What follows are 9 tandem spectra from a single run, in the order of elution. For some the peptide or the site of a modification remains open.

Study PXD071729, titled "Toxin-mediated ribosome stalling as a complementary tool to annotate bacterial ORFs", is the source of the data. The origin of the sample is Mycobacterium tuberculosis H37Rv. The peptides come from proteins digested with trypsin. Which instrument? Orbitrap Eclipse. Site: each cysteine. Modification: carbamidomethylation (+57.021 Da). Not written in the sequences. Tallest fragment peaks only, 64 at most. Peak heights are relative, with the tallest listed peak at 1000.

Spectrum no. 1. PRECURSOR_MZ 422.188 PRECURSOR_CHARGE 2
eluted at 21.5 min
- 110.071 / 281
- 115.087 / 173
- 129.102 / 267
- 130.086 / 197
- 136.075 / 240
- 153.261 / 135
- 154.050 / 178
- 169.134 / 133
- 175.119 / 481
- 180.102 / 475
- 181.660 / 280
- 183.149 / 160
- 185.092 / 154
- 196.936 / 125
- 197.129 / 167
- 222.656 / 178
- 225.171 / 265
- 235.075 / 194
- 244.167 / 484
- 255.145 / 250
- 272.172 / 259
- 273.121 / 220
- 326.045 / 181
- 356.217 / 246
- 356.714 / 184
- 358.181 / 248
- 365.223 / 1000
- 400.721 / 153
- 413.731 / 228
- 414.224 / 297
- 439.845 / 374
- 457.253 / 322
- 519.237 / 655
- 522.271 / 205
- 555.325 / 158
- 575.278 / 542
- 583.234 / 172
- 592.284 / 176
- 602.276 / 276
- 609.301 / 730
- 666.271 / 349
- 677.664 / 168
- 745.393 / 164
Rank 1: SM(+15.99)SSYPR
Match confidence: 70%
Runners-up: something else (30%)
Labelled peaks:
136.075 → imm Y
175.119 → y1
235.075 → b2
255.145 → y2-NH3
272.172 → y2
522.271 → y4
609.301 → y5

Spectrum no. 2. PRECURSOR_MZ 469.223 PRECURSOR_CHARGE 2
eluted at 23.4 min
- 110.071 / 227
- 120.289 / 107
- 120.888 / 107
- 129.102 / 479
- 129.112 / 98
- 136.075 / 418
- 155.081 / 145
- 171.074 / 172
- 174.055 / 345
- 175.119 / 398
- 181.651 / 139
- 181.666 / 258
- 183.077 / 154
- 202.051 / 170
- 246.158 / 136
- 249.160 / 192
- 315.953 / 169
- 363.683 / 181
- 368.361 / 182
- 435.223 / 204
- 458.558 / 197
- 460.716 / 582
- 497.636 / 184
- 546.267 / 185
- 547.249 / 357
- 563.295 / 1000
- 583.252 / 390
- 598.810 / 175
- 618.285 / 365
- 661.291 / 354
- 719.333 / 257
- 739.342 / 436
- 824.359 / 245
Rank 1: IYDNGEAR
Match confidence: 90%
Modified residues: none | Monoisotopic mass: 936.4301 Da
Labelled peaks:
136.075 → imm Y
175.119 → y1
246.158 → y2
249.160 → a2
460.716 → prec-NH3++
546.267 → y5
661.291 → y6
824.359 → y7

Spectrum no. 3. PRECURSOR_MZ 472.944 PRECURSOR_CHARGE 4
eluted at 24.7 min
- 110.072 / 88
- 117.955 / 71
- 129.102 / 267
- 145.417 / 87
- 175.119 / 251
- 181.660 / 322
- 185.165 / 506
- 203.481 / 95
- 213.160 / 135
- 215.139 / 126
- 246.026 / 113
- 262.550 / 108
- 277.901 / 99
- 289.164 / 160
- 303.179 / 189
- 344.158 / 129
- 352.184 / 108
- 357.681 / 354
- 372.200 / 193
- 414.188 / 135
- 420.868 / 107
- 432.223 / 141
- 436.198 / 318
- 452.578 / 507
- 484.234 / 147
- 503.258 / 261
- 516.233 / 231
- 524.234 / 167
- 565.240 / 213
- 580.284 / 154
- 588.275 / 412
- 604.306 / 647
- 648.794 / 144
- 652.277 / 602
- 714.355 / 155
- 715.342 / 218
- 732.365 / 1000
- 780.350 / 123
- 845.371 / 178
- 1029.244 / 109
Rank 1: unknown

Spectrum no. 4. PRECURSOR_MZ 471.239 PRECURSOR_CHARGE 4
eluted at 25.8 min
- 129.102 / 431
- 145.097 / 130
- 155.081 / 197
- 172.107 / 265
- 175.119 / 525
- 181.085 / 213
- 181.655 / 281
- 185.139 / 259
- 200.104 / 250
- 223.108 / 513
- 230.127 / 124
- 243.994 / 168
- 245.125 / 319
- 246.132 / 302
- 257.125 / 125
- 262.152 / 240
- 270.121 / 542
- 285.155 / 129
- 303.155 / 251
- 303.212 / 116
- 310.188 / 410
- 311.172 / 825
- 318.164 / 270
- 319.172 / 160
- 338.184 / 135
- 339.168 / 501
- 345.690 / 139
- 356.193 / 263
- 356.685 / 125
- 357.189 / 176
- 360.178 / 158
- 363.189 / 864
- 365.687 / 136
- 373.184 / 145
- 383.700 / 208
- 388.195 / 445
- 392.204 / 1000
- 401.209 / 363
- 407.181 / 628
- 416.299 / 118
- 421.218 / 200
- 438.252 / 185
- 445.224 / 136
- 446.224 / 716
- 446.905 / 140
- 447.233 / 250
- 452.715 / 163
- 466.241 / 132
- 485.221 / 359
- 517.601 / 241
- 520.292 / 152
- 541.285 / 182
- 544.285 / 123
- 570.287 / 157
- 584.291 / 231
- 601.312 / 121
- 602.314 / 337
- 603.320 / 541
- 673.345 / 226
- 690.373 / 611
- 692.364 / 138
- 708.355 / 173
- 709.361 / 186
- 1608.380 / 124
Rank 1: unassigned

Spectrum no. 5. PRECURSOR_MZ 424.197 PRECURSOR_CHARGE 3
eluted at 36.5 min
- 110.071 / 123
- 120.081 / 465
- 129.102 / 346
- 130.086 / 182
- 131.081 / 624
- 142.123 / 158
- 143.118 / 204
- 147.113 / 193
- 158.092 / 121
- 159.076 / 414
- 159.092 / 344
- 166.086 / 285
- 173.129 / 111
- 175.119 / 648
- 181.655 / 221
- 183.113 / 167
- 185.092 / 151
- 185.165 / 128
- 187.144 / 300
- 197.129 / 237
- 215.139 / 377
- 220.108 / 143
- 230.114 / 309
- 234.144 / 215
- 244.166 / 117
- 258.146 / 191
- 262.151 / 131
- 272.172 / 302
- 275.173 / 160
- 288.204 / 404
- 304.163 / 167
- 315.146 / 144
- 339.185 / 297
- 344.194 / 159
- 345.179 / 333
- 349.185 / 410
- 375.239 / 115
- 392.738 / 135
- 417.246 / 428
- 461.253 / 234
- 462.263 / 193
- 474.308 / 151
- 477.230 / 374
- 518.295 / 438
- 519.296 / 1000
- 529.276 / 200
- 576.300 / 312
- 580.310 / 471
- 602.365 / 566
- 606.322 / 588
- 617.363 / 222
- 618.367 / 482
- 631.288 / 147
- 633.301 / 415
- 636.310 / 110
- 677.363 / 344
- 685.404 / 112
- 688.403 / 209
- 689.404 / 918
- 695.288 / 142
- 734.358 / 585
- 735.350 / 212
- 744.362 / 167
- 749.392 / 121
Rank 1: DM(+15.99)RFEVDQSK
Match confidence: 75%
Runners-up: something else (25%)
Labelled peaks:
120.081 → imm F
129.102 → y1-H2O
130.086 → y1-NH3
147.113 → y1
230.114 → y4-H2O++
234.144 → y2
344.194 → y3-H2O
345.179 → y3-NH3
477.230 → y4
576.300 → y5
631.288 → b5-CH4SO
695.288 → b5
Probably co-isolated: SAAVTEIR (2+), giving b2 159.076, y1 175.119, y2 288.204, y3 417.246, y4 518.295, y5 617.363, y6 688.403

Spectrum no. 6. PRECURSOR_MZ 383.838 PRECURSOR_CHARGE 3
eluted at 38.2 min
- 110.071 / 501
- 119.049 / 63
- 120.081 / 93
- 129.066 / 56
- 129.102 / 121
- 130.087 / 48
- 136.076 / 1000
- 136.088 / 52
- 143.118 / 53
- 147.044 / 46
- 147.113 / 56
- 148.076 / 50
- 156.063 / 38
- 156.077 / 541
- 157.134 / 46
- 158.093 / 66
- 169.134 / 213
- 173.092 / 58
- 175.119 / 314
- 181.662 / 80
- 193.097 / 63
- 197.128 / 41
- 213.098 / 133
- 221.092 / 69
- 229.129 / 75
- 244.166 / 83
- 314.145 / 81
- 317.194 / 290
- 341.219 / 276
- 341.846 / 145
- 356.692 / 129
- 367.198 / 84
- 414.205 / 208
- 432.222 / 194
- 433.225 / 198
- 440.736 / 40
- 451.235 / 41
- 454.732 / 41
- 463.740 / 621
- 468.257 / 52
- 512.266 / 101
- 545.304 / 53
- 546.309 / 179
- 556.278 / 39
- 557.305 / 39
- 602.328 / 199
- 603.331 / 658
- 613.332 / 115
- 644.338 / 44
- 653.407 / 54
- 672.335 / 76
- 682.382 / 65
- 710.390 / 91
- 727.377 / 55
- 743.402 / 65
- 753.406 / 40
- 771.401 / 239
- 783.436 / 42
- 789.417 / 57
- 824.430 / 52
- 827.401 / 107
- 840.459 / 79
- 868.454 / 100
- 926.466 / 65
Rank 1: no peptide assigned

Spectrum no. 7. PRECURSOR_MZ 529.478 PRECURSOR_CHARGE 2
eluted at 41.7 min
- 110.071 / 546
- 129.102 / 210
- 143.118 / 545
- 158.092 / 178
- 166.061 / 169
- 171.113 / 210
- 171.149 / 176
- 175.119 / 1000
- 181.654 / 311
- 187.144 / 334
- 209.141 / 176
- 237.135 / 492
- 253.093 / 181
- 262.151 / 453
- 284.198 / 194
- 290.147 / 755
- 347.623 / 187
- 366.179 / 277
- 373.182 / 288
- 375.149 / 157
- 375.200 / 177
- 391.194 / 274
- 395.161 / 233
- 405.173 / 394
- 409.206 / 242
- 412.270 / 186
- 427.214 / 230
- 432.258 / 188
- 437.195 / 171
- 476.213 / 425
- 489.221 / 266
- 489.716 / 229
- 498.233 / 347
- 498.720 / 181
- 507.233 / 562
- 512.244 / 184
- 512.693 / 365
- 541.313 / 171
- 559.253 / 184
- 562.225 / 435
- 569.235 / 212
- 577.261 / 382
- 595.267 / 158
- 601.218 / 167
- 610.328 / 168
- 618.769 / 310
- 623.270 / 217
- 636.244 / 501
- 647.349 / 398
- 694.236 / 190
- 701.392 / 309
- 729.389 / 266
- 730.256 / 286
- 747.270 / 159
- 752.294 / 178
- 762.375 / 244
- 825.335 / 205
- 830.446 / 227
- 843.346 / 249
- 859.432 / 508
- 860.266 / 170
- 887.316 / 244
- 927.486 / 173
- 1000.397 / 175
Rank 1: none found

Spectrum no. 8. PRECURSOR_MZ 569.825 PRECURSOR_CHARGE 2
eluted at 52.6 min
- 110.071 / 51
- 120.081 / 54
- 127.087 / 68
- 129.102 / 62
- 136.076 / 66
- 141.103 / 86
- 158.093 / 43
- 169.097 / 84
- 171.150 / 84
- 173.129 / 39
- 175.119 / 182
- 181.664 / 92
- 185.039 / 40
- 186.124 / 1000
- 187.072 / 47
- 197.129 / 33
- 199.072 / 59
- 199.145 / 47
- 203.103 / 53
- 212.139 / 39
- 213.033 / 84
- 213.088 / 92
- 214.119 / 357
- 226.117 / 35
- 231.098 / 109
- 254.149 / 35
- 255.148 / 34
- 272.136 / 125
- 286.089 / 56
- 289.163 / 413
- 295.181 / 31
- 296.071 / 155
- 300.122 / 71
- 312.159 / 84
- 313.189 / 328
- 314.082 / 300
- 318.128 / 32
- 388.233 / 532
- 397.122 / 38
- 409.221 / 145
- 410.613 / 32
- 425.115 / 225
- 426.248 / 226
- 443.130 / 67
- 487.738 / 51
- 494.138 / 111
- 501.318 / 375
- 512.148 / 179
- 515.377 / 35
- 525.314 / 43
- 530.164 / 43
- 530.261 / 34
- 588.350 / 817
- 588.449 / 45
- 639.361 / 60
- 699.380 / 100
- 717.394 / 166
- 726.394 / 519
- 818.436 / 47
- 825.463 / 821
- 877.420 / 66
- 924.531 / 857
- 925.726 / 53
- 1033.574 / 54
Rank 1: unassigned
A peptide near this m/z would explain some peaks: NVVVSNVPGPR (2+), giving y1 175.119, b2 214.119, b3 313.189, y4 426.248, y5 525.314, y6 639.361, y7 726.394, y8 825.463, y9 924.531

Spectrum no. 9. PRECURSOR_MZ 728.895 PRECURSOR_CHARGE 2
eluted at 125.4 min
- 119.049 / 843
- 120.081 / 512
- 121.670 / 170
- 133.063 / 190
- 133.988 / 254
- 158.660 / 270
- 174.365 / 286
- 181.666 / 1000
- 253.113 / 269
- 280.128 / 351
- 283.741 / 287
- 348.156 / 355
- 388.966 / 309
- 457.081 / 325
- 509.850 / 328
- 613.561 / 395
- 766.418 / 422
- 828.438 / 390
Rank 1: unassigned